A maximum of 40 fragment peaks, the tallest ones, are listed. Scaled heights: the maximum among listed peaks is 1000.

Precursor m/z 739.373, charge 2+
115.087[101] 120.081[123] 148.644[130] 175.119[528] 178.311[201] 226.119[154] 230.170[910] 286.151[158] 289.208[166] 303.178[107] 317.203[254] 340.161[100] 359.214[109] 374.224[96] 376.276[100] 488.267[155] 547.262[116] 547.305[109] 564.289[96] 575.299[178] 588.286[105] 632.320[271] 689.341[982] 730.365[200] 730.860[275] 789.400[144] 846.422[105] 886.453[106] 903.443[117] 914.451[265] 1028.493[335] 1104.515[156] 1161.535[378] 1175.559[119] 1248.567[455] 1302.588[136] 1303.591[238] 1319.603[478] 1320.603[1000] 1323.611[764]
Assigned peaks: 120.081 is F immonium | 175.119 is y1 | 226.119 is int. PQ | 230.170 is cleaved tag | 286.151 is y2-17 | 289.208 is a1 | 303.178 is y2 | 317.203 is b1 | 340.161 is int. PQN | 374.224 is b2 | 488.267 is b4 | 547.262 is y4-17 | 547.305 is a5 | 564.289 is y4 | 575.299 is b5 | 632.320 is b6 | 689.341 is b7 | 730.365 is prec-18(2+) | 730.860 is prec-17(2+) | 789.400 is y6 | 846.422 is y7 | 886.453 is a9 | 903.443 is y8 | 914.451 is b9 | 1028.493 is b10 | 1104.515 is y11 | 1161.535 is y12 | 1175.559 is b11
What it could be:
* [+229.1629]-SGGGSGGPQNFQR 0.99
Formula: C58[13C]4H97N20[15N]O21
Share of listed intensity explained: 64%
Backbone bonds with an ion: 10 of 12
Measured neutral mass: 1476.731 Da

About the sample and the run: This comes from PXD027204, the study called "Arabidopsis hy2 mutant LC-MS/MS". Origin (species): Arabidopsis thaliana. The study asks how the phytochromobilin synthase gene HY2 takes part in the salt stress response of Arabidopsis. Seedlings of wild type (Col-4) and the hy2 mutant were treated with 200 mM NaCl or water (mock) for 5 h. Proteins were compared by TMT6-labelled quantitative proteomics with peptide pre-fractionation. Sample details: strain: Col-4; material: seedlings; genotype: wild type; medium: half-strength Murashige and Skoog, 1% sucrose, agar; fraction: 5. The peptides come from proteins digested with trypsin. The instrument in this experiment was Orbitrap Fusion Lumos; ions were fragmented by HCD.